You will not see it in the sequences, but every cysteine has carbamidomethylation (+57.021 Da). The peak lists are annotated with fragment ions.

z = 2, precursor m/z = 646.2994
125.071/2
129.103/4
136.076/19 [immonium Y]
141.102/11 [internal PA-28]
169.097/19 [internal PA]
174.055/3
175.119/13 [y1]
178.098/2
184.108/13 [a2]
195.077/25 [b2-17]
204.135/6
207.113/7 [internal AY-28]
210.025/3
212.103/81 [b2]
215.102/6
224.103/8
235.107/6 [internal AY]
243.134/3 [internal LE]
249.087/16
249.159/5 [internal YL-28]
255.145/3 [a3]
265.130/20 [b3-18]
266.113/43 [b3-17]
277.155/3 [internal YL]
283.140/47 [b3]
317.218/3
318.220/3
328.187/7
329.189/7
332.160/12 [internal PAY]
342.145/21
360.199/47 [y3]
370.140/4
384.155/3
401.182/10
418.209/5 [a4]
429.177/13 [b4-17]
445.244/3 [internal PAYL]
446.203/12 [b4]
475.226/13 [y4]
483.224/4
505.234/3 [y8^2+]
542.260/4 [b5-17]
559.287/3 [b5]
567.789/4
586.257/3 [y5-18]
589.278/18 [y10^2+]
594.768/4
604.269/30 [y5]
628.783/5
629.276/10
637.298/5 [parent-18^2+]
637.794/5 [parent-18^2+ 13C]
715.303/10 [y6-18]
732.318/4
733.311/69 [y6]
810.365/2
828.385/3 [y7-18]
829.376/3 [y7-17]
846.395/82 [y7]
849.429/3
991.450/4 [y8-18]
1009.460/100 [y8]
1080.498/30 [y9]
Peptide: NPAYLEEDGQR
ID confidence: 0.99
Modified residues: none; Matched intensity: 85%; Bond coverage: 9 of 10; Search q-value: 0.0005; Species: Burkholderia thailandensis; Residues whose order the peaks leave open: G9-Q10

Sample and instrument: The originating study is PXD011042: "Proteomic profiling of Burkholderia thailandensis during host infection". Species listed for the study: Homo sapiens and Burkholderia thailandensis. Click reaction with biotin-alkyne and streptavidin enrichment; short SDS-PAGE lane cut into 10 bands, in-gel trypsin digestion; nanoLC C18 coupled to Q Exactive, data-dependent top-15, label-free spectral counting. Sample details: extract: total lysate (input); fraction: gel band 9. The proteins were cleaved with trypsin. Spectra from Q Exactive.